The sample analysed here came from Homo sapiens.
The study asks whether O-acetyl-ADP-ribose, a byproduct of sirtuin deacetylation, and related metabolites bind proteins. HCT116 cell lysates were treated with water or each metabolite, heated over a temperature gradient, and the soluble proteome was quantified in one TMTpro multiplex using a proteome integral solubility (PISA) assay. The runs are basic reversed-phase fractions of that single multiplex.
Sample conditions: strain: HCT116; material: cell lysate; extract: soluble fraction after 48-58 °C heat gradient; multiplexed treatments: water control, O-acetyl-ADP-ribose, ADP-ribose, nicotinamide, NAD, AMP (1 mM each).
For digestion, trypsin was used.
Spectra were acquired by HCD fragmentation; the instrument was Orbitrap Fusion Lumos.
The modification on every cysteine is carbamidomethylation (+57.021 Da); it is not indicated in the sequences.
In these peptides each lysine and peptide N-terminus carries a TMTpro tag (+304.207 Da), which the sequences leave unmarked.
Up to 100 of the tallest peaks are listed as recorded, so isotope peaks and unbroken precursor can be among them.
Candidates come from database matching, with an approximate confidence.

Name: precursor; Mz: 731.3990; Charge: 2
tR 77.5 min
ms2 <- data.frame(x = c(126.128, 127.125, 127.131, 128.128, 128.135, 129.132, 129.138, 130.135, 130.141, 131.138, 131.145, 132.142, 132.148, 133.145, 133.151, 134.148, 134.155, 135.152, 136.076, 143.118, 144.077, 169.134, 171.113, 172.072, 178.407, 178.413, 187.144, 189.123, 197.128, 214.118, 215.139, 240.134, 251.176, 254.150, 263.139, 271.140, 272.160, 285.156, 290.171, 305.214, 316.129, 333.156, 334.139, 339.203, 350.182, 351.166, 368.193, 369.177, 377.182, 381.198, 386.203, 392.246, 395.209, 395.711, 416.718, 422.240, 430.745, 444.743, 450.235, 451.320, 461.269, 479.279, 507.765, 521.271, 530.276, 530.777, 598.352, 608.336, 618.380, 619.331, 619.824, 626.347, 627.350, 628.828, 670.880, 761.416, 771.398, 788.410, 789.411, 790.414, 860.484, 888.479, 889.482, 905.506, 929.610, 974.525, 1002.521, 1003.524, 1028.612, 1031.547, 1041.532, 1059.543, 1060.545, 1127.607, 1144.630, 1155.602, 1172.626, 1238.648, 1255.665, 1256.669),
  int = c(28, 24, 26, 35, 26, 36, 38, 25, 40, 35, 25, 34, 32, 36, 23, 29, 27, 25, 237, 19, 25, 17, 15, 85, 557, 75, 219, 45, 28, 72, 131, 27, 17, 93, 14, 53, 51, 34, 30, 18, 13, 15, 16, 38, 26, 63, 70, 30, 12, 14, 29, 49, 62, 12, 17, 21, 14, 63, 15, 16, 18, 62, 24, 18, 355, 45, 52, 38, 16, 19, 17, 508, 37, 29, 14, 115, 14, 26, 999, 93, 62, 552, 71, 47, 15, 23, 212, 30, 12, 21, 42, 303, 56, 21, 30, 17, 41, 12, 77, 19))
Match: SSFYVNGLTLG - 99%
Molecular formula: C61[13C]7H105N13[15N]2O20 | Calculated monoisotopic mass: 1460.7836 Da | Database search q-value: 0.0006 | Protein: Profilin-1 (PFN1, P07737) | Species: Homo sapiens | Precursor neutral mass: 1460.783 Da | Termini: one end was not made by the enzyme
Fragment annotation: 126.128 reporter ion; 127.125 reporter ion; 127.131 reporter ion; 128.128 reporter ion; 128.135 reporter ion; 129.132 reporter ion; 129.138 reporter ion; 130.135 reporter ion; 130.141 reporter ion; 131.138 reporter ion; 131.145 reporter ion; 132.142 reporter ion; 132.148 reporter ion; 133.145 reporter ion; 133.151 reporter ion; 134.148 reporter ion; 134.155 reporter ion; 135.152 reporter ion; 136.076 Y immonium; 144.077 int(NG-CO); 171.113 y2-H2O; 172.072 int(NG); 187.144 int(LT-CO); 189.123 y2; 197.128 int(LT-H2O); 214.118 int(VN); 215.139 int(LT); 263.139 int(YV); 271.140 int(VNG); 272.160 y3-H2O; 285.156 int(NGL); 290.171 y3; 305.214 intact tag; 377.182 int(YVN); 386.203 int(NGLT); 392.246 b1; 461.269 b2-H2O; 479.279 b2; 598.352 a3; 608.336 b3-H2O; 626.347 b3; 627.350 b3 M+1; 761.416 a4; 771.398 b4-H2O; 789.411 b4; 790.414 b4 M+1; 860.484 a5; 888.479 b5; 889.482 b5 M+1; 974.525 a6; 1002.521 b6; 1003.524 b6 M+1; 1031.547 a7; 1041.532 b7-H2O; 1059.543 b7; 1060.545 b7 M+1; 1144.630 a8; 1155.602 b8-NH3; 1172.626 b8; 1255.665 b9-H2O; 1256.669 b9-H2O M+1